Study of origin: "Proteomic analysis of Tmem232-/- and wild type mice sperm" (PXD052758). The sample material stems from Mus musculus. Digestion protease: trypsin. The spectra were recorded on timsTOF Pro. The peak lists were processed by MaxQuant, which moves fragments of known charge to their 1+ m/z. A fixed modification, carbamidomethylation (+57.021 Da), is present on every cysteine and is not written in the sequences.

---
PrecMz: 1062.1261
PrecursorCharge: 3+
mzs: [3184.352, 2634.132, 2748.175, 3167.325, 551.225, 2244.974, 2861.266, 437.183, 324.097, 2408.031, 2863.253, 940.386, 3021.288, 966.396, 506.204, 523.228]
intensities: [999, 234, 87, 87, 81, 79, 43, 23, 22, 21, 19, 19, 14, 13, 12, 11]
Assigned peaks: b2 at 324.10, b3 at 437.18, b4 at 551.23, b7 at 940.39, y8 at 966.40, y19 at 2244.97, y20 at 2408.03, y22 at 2634.13, y23 at 2748.18, y24 at 2861.27, y25 at 3021.29, precursor at 3184.35
Ranking: {"YCLNPEYPELSEPTHNHHPHN[Deamidated]YYNSA": "weak, 40%", "YCLNPEYPELSEPTHNHHPHNYYN[Deamidated]SA": "weak, 40%"}
Positional isomers that this scan does not fully resolve.
Observed mass: 3183.356 Da